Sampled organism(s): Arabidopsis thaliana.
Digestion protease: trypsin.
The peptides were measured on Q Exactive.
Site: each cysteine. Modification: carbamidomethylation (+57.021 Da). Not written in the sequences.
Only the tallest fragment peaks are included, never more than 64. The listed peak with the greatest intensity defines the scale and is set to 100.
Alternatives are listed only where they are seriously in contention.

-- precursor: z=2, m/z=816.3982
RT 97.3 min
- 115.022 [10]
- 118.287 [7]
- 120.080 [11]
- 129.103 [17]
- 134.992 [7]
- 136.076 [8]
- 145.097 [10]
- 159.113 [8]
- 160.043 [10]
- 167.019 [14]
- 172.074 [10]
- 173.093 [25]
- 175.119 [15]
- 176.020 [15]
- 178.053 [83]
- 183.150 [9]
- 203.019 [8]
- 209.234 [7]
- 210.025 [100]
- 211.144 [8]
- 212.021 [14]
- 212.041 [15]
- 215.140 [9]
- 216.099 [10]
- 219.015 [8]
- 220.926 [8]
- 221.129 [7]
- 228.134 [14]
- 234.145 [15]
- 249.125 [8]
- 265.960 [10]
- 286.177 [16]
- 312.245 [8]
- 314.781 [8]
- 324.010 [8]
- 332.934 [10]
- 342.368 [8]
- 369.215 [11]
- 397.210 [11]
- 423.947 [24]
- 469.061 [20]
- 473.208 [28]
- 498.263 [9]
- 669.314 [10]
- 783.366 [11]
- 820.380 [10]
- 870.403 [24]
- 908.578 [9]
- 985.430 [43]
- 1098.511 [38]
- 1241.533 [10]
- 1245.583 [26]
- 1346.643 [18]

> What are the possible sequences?
TALTFIDSNGNWHR (confidence 99%)

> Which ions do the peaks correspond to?
y1 175.119
y3 498.263
y5 669.314
y6 783.366
y7 870.403
y8 985.430
y9 1098.511
y10 1245.583
y11 1346.643
b2 173.093
b3 286.177
b4-H2O 369.215
a2 145.097
imm F 120.080

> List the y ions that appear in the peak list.
y1, y3, y5, y6, y7, y8, y9, y10 and y11.

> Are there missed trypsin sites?
No missed cleavages.

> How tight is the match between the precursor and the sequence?
The calculated m/z equals 816.3999; accordingly, the error equals -2.1 ppm.